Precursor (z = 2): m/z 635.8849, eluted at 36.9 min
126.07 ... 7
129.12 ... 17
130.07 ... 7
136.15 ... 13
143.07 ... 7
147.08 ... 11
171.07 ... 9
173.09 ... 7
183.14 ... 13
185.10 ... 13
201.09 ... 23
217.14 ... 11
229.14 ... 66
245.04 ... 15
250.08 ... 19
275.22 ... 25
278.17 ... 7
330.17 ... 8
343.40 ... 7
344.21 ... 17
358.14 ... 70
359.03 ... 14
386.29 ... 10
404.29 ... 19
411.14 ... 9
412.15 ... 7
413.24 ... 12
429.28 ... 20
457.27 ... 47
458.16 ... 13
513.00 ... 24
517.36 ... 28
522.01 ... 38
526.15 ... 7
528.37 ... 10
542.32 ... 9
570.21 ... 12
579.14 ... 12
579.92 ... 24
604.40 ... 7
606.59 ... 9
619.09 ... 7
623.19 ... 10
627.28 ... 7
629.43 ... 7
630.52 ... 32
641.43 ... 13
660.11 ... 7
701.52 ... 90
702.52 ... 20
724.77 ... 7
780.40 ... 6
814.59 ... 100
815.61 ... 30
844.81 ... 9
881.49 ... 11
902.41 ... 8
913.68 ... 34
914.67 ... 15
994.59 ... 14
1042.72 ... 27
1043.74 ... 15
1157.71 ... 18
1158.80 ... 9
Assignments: y1 147.08 | y2 275.22 | y3 404.29 | y4 517.36 | y5 630.52 | y6 701.52 | y7 814.59 | y8 913.68 | y9 1042.72 | y9²⁺ 522.01 | y10 1157.71 | b2 229.14 | b3 358.14 | b4 457.27 | b6 641.43 | y1-H2O 129.12 | y3-H2O 386.29 | y9-H2O²⁺ 513.00 | a2 201.09 | a3 330.17 | a4 429.28 | a5 542.32 | b3 isotope 359.03 | b4 isotope 458.16 | y6 isotope 702.52 | y7 isotope 815.61 | y8 isotope 914.67 | y9 isotope 1043.74 | y10 isotope 1158.80
What it could be:
#1 LDEVIAIIEKK (0.99)
Explained intensity: 70%; Backbone bonds with an ion: 10 of 10; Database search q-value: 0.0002; Source protein: Nitrogen regulatory protein P-II (Ccel_0157, B8I4J1); Position in protein: 53-63; Observed mass: 1269.755 Da; Residues whose order the peaks leave open: none

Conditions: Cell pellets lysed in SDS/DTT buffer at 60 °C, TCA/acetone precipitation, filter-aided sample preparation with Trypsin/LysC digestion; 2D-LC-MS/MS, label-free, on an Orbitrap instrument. Sample conditions: organism: Ruminiclostridium cellulolyticum + Desulfovibrio vulgaris + Methanospirillum hungatei + Methanosaeta concilii; strain: H10 + Hildenborough + JF-1 + GP6; material: cells (quad-culture cell pellet); medium: modified VM medium with 10 g/L cellulose. Proteolysis was carried out with trypsin. Acquisition: HCD on LTQ Orbitrap Elite. Fragment m/z values are accurate only to about 0.5.